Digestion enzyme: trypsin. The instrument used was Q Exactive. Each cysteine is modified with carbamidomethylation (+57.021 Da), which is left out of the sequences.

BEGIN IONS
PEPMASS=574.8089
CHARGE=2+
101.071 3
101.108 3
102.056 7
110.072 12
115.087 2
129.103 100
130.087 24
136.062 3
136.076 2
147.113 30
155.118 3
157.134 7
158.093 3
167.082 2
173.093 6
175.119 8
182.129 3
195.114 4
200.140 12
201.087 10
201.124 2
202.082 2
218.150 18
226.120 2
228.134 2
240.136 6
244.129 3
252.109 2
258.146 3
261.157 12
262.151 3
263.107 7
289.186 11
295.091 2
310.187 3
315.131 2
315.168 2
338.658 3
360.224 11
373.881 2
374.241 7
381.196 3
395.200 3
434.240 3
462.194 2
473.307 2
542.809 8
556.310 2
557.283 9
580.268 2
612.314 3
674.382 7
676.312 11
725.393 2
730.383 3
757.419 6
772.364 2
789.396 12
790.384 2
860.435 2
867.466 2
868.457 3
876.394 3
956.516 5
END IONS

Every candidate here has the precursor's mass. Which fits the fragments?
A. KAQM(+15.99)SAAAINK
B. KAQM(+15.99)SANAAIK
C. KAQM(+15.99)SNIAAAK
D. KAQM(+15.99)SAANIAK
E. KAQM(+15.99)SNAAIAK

Candidate C. Counting the matched b and y ions gives 5 for A, 3 for B, 12 for C, 4 for D and 7 for E.

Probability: 0.99
Peaks accounted for:
101.071  imm(Q)
101.108  a_1
129.103  y_1-H2O
130.087  y_1-NH3
147.113  y_1
182.129  b_2-H2O
200.140  b_2
201.124  y_2-NH3
218.150  y_2
289.186  y_3
310.187  b_3-H2O
315.168  internal-SNI
338.658  b_6 2+
360.224  y_4
395.200  b_7 2+
473.307  y_5
542.809  precursor-CH4SO 2+
612.314  b_6-CH4SO
674.382  y_7
676.312  b_6
725.393  b_7-CH4SO
757.419  y_8-CH4SO
772.364  b_7-NH3
789.396  b_7
860.435  b_8
867.466  b_9-CH4SO
956.516  y_10-CH4SO